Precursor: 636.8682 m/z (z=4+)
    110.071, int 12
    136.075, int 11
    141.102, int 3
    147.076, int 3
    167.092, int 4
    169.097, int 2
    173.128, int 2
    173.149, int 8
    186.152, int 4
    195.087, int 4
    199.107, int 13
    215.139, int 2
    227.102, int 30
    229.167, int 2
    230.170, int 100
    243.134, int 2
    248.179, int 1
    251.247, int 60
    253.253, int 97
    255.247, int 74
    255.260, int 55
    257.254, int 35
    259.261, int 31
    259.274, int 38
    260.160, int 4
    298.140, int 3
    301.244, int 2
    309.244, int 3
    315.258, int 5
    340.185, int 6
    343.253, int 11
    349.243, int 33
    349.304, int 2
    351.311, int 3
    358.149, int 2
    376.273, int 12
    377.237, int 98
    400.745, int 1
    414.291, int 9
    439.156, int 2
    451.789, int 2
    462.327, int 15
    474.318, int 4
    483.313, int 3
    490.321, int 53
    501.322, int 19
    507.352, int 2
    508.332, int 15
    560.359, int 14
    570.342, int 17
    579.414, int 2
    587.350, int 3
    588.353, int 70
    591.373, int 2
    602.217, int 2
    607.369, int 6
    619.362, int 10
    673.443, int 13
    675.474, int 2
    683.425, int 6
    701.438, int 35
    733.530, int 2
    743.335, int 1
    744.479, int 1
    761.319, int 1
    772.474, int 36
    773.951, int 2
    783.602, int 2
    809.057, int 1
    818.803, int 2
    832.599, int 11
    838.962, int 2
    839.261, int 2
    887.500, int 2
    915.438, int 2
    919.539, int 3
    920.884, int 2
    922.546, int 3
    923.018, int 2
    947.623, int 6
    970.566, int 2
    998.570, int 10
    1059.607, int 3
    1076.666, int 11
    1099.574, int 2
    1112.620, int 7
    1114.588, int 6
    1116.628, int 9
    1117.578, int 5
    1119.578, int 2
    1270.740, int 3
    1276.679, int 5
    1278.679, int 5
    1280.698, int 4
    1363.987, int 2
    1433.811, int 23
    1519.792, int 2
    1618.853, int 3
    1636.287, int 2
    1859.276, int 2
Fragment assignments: 376.273 (y1 +K[TMT6plex]), 733.530 (y2 +K[TMT6plex]), 832.599 (y3 +V), 947.623 (y4 +D), 474.318 (y4^2+), 1076.666 (y5 +E), 607.369 (y6^2+ +H), 1270.740 (y7 +G), 1433.811 (y8 +Y), 773.951 (y9^2+ +I), 343.253 (b1 +[TMT6plex]-L), 414.291 (b2 +A), 501.322 (b3 +S), 588.353 (b4 +S), 701.438 (b5 +I), 772.474 (b6 +A), 998.570 (b8 +PE), 483.313 (b3-18), 570.342 (b4-18), 683.425 (b5-18), 315.258 (a1), 560.359 (a4), 673.443 (a5), 744.479 (a6), 298.140 (int(APE)), 340.185 (int(PEI)), 358.149 (int(YGH)), 439.156 (int(GHED)), 110.071 (immonium H), 136.075 (immonium Y), 230.170 (whole tag)
What it could be:
  [TMT6plex]-LASSIAPEIYGHEDVK[TMT6plex]K[TMT6plex] [99%]
Formula: C107[13C]12H193N24[15N]3O33 | Intensity explained: 37% | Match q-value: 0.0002 | Protein's organism: Mytilus galloprovincialis | Observed mass: 2543.444 Da | Order taken from the database: P7-E8

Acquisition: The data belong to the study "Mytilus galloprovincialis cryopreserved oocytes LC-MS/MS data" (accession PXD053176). The sample under study is from Mytilus galloprovincialis. Conditions of this sample: material: oocytes; multiplexed conditions: seawater control, DMSO 1.5 M, ethylene glycol 1.5 M, each cryoprotectant with flash freezing or monitored slow freezing; fraction: 5. Digestion enzyme: trypsin. For these measurements the instrument was LTQ Orbitrap Elite.